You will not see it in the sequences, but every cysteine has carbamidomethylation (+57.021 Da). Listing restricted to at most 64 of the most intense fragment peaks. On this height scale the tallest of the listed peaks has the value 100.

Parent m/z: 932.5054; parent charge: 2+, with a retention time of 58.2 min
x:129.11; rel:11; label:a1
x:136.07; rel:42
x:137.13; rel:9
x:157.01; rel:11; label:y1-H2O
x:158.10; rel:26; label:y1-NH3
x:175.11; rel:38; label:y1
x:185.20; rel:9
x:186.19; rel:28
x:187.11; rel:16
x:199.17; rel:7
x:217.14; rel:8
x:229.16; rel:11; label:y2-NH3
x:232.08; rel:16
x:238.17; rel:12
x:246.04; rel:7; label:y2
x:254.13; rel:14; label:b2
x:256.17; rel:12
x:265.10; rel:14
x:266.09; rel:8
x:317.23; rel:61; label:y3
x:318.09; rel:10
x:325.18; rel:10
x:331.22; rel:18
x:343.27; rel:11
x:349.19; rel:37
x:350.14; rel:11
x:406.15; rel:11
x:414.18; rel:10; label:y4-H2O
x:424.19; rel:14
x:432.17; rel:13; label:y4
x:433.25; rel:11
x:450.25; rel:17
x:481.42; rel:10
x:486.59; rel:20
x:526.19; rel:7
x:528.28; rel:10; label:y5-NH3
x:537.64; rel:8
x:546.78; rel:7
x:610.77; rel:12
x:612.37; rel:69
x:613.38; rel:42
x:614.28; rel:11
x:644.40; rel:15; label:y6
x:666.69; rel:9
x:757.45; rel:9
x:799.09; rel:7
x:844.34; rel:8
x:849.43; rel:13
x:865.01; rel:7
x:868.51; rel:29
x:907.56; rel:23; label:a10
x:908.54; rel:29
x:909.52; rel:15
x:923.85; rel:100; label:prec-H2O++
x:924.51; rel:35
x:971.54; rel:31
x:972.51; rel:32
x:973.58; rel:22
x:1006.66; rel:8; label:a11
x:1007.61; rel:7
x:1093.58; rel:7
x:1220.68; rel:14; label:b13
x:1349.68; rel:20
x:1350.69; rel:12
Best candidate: RPGPALAGQSVGEVLDAAR, probability 0.90
PTMs: none | Molecular formula: C79H134N26O26 | Theoretical neutral mass: 1862.9963 Da | Precursor error: -0.0 ppm | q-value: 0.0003 | Precursor neutral mass: 1862.996 Da | Order taken from the database: R1-P2, G3-E13, V14-L15

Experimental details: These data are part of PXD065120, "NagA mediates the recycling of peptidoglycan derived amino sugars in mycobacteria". Material from Mycolicibacterium smegmatis was analysed. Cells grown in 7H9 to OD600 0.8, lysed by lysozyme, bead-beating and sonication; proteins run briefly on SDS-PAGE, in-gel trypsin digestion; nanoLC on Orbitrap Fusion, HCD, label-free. Proteolysis: trypsin. Data acquired on Orbitrap Fusion. The fragment scans are low resolution (about ±0.5 m/z).